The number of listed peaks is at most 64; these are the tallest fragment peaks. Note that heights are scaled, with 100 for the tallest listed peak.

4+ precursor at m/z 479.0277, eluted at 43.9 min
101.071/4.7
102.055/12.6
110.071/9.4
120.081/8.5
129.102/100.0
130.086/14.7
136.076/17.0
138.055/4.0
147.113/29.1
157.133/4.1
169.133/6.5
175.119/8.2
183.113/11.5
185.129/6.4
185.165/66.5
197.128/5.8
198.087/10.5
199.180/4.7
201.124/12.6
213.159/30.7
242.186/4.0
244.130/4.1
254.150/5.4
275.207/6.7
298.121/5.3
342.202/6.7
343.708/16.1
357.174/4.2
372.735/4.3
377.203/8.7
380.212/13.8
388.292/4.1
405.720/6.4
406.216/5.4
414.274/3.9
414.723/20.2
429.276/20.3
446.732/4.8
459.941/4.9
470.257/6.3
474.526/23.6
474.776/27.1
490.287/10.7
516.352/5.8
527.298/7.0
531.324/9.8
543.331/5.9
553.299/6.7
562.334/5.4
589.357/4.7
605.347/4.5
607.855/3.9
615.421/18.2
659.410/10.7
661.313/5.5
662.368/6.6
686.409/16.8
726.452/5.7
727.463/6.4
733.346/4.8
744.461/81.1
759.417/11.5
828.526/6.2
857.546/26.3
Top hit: EVDKVKETGLKPVITEK
Confidence: 99%
Mods: none | Formula: C85H149N21O28 | Precursor error: -3.3 ppm | Explained intensity: 40% | Bond coverage: 8 of 16 | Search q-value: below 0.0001 | Stretches of unproven order: E1-V2, D3-K6, T8-K11, T15-E16
What each peak is:
147.113: y(1)
377.203: y(3)
490.287: y(4)
589.357: y(5)
686.409: y(6)
343.708: y(6)++
543.331: y(10)++
607.855: y(11)++
562.334: y(15)+++
414.723: b(7)++
129.102: y(1)-H2O
130.086: y(1)-NH3
553.299: b(5)-H2O
405.720: b(7)-H2O++
406.216: b(7)-NH3++
605.347: b(11)-H2O++
102.055: a(1)
201.124: a(2)
474.526: precursor-H2O++++
474.776: precursor-NH3++++

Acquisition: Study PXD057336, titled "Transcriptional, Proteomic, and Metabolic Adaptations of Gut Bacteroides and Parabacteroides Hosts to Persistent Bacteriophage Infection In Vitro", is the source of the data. Protein digestion was performed with trypsin. Instrument and fragmentation method: Orbitrap Exploris 480, HCD.